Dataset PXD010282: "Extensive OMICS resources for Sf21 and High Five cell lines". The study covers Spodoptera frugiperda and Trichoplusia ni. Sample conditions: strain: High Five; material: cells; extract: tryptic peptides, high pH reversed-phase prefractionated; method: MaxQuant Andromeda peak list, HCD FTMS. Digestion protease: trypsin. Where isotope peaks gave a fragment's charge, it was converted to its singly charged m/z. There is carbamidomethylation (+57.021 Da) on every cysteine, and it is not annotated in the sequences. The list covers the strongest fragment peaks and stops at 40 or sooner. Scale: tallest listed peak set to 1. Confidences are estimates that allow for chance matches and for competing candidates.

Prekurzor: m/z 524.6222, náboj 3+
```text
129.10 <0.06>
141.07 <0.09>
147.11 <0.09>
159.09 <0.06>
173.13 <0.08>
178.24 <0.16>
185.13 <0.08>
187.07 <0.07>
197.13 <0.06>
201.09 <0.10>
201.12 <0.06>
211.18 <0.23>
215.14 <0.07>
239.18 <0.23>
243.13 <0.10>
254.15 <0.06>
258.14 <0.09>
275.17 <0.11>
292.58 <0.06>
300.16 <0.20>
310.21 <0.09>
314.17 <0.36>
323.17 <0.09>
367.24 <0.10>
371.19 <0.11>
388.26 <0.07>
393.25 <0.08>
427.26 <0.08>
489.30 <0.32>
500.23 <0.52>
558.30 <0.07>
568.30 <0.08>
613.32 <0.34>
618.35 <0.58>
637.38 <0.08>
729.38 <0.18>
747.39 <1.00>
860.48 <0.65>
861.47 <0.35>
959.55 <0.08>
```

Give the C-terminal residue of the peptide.
K, lysine.

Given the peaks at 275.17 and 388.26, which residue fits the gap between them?
Observed difference: 113.09. Matching residue: leucine or isoleucine (L/I). Residue mass: 113.08.

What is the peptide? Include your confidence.
ADLAELVLEETLQK (high)

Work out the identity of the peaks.
129.10 [y1-H2O], 147.11 [y1], 185.13 [internal-LA], 187.07 [b2], 197.13 [internal-TL-H2O], 201.09 [internal-AE], 215.14 [internal-TL], 243.13 [internal-EL], 258.14 [y2-NH3], 275.17 [y2], 300.16 [b3], 314.17 [internal-LAE], 371.19 [b4], 388.26 [y3], 427.26 [internal-LAEL], 489.30 [y4], 500.23 [b5], 613.32 [b6], 618.35 [y5], 729.38 [y6-H2O], 747.39 [y6], 860.48 [y7], 959.55 [y8]